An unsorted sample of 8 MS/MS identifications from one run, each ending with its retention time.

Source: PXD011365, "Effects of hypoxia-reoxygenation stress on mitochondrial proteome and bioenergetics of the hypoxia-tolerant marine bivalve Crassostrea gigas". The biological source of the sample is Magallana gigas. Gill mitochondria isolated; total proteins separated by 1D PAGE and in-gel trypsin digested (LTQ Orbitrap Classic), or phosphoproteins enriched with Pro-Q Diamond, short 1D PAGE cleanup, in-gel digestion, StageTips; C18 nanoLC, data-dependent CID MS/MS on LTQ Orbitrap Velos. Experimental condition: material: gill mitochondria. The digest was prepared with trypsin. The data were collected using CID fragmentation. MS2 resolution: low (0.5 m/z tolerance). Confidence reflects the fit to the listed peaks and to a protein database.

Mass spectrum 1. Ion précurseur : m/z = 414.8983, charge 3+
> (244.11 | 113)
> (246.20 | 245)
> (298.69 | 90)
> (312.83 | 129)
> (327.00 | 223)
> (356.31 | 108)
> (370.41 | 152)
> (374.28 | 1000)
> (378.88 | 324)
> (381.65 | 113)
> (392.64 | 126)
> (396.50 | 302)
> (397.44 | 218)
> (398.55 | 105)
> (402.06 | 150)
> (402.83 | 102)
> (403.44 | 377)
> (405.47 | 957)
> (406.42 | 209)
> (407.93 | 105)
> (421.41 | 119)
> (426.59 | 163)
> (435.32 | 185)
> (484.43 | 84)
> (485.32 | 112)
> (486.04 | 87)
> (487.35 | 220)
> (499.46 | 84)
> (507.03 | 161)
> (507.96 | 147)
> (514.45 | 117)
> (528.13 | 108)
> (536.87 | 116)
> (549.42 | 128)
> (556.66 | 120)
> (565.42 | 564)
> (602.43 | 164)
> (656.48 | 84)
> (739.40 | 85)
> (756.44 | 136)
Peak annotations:
m/z 246.20: y2
m/z 374.28: y3
m/z 378.88: b7²⁺
m/z 435.32: b8²⁺
m/z 487.35: y4
m/z 499.46: b9²⁺
m/z 536.87: y9²⁺
m/z 565.42: y10²⁺
m/z 602.43: y5
m/z 756.44: b7
Top candidate: LGKEVNDLQAR [99%]
RT: 24.2 min

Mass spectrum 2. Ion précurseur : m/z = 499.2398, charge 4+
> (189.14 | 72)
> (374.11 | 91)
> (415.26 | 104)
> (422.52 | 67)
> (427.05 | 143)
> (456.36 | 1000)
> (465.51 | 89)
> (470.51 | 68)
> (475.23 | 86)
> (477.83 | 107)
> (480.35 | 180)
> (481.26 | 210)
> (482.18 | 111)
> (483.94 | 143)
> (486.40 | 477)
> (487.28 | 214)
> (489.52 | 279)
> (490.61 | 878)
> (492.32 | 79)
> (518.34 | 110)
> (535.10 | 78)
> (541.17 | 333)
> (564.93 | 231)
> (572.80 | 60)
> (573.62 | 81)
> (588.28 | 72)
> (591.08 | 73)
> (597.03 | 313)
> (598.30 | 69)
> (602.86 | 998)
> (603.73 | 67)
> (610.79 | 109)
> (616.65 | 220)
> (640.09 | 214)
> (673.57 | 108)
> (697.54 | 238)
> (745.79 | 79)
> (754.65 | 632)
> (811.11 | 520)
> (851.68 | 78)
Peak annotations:
m/z 189.14: b2
m/z 374.11: b4
m/z 427.05: y10³⁺
m/z 465.51: y11³⁺
m/z 480.35: b9²⁺
m/z 518.34: y8²⁺
m/z 541.17: y13³⁺
m/z 602.86: y15³⁺
m/z 616.65: b16³⁺
m/z 640.09: y10²⁺
m/z 697.54: y11²⁺
m/z 754.65: y12²⁺
m/z 811.11: y13²⁺
Top candidate: STNALNDDQWHTVHVEK [99%]
RT: 38.2 min

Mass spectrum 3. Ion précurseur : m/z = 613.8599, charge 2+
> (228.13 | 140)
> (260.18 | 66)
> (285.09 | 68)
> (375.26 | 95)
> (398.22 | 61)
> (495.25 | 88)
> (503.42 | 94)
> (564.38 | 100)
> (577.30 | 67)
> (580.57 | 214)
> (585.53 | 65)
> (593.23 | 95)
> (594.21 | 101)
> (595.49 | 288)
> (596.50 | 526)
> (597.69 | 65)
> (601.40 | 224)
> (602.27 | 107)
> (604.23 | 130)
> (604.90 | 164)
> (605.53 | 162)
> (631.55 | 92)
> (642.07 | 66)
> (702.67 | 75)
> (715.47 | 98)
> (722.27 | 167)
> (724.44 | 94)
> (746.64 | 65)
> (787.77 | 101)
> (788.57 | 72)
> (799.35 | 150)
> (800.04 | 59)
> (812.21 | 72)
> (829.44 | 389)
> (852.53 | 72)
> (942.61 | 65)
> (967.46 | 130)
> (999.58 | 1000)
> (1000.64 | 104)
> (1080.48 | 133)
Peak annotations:
m/z 228.13: b2
m/z 260.18: y2
m/z 285.09: b3
m/z 375.26: y3
m/z 398.22: b4
m/z 495.25: b5-NH3
m/z 503.42: y4
m/z 564.38: y10²⁺
m/z 604.90: precursor-H2O²⁺
m/z 715.47: y6
m/z 724.44: b7
m/z 829.44: y7
m/z 852.53: b8
m/z 942.61: y8
m/z 967.46: b9
m/z 999.58: y9
m/z 1000.64: y9 13C
m/z 1080.48: b10
Top candidate: VQGINVLQDLK [99%]
RT: 57.7 min

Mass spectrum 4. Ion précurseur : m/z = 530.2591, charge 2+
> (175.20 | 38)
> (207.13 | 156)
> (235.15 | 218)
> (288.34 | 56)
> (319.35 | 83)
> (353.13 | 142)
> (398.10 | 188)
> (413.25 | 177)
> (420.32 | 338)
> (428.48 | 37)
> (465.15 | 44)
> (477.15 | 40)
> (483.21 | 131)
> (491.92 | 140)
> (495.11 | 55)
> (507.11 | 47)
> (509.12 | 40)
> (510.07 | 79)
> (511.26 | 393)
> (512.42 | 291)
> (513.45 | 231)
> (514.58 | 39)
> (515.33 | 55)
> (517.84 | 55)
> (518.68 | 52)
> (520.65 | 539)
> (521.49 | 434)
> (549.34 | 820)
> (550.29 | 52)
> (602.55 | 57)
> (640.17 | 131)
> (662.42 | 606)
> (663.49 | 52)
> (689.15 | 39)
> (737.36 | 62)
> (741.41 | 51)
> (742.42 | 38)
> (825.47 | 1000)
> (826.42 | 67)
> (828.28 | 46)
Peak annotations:
m/z 175.20: y1
m/z 207.13: a2
m/z 235.15: b2
m/z 319.35: y3
m/z 398.10: b3
m/z 413.25: y7²⁺
m/z 420.32: y4
m/z 511.26: b4
m/z 549.34: y5
m/z 550.29: y5 13C
m/z 662.42: y6
m/z 663.49: y6 13C
m/z 741.41: b6
m/z 825.47: y7
m/z 826.42: y7 13C
m/z 828.28: b7
Top candidate: YAYIETSGR [99%]
RT: 30.6 min

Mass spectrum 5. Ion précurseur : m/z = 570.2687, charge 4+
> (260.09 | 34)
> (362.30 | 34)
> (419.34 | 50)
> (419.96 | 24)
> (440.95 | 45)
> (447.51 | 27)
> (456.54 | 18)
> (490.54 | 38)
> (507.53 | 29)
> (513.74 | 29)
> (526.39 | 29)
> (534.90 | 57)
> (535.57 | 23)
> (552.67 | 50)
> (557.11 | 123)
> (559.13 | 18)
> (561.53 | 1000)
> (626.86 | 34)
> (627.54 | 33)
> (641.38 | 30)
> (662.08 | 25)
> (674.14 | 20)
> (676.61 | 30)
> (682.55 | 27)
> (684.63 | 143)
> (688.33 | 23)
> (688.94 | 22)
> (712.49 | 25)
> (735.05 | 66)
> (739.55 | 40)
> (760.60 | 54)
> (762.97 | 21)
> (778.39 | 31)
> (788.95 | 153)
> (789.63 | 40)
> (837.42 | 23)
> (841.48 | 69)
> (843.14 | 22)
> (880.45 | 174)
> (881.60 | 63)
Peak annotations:
m/z 440.95: y3
m/z 684.63: y12²⁺
m/z 778.39: y14²⁺
Top candidate: SKYSQESTDLAAQLEDAEHR [99%]
RT: 49.5 min

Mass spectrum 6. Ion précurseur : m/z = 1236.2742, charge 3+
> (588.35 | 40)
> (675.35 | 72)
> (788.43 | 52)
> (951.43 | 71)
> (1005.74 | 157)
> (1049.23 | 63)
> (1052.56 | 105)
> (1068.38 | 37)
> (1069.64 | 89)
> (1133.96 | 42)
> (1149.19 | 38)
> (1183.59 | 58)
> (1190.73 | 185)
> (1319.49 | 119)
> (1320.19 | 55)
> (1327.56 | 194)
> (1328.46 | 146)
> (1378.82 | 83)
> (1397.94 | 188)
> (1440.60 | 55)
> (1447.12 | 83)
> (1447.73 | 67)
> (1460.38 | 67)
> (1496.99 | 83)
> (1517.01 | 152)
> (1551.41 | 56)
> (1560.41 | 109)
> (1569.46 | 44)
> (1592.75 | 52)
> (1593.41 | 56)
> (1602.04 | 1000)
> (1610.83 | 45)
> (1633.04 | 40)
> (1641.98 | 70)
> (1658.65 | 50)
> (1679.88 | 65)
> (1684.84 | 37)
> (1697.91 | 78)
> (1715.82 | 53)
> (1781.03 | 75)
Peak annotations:
m/z 588.35: y4
m/z 675.35: y5
m/z 788.43: y6
m/z 951.43: y7
m/z 1005.74: y17²⁺
m/z 1049.23: y18²⁺
m/z 1052.56: y8
m/z 1068.38: y28³⁺
m/z 1069.64: b9
m/z 1133.96: b20²⁺
m/z 1149.19: y20²⁺
m/z 1183.59: y9
m/z 1190.73: b21²⁺
m/z 1319.49: y23²⁺ or b24-H2O²⁺
m/z 1327.56: y11
m/z 1378.82: b25²⁺
m/z 1397.94: y24²⁺
m/z 1440.60: y12
m/z 1447.12: y25²⁺
m/z 1460.38: b26²⁺
m/z 1496.99: y26²⁺
m/z 1517.01: b27²⁺
m/z 1551.41: b28-H2O²⁺
m/z 1560.41: b28²⁺
m/z 1602.04: y28²⁺
m/z 1610.83: b14
m/z 1633.04: b29-H2O²⁺
m/z 1641.98: b29²⁺
m/z 1658.65: y29²⁺
m/z 1679.88: b15-H2O
m/z 1684.84: y14
m/z 1697.91: b15
Top candidate: EFDIPLVVRPEDLSSPDLDELSGMTYLSYFMK [99%]
RT: 77.4 min

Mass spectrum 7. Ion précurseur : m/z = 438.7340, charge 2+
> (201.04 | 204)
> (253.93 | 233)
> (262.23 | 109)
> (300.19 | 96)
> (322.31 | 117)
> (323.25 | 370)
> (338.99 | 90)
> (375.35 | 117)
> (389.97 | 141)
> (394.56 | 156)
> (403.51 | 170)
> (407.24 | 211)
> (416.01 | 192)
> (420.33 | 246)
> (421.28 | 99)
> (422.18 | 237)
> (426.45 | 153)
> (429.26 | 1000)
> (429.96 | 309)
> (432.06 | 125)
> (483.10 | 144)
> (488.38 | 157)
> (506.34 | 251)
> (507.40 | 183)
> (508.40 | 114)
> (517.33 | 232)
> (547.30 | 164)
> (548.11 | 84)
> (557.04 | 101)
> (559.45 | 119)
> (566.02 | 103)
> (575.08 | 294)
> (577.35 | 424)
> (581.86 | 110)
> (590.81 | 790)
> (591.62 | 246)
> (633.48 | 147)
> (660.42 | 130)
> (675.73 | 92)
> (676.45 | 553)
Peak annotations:
m/z 201.04: b2
m/z 300.19: b3
m/z 407.24: y3
m/z 429.26: precursor-H2O²⁺
m/z 577.35: y5
m/z 676.45: y6
Top candidate: AEVGLMTR [95%]
RT: 30.8 min

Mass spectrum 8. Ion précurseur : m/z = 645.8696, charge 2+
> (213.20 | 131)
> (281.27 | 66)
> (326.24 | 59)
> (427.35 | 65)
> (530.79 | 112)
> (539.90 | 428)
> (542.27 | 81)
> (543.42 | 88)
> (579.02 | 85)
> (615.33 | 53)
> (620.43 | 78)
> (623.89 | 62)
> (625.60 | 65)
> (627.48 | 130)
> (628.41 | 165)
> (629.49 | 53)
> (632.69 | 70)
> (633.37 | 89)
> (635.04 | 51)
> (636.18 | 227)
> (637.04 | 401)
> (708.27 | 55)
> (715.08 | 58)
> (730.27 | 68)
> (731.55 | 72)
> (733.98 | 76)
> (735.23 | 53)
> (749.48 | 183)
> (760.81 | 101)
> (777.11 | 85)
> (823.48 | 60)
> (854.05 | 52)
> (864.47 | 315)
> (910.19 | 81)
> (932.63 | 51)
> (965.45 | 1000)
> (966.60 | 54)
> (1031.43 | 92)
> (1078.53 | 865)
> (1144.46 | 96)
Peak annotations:
m/z 213.20: b2
m/z 326.24: b3
m/z 427.35: b4
m/z 530.79: y9-H2O²⁺
m/z 539.90: y9²⁺
m/z 542.27: b5
m/z 620.43: y5
m/z 637.04: precursor-H2O²⁺
m/z 731.55: y6-H2O
m/z 749.48: y6
m/z 864.47: y7
m/z 932.63: b8
m/z 965.45: y8
m/z 966.60: y8 13C
m/z 1031.43: b9
m/z 1078.53: y9
m/z 1144.46: b10
Top candidate: VLITDENFVLK [99%]
RT: 61.7 min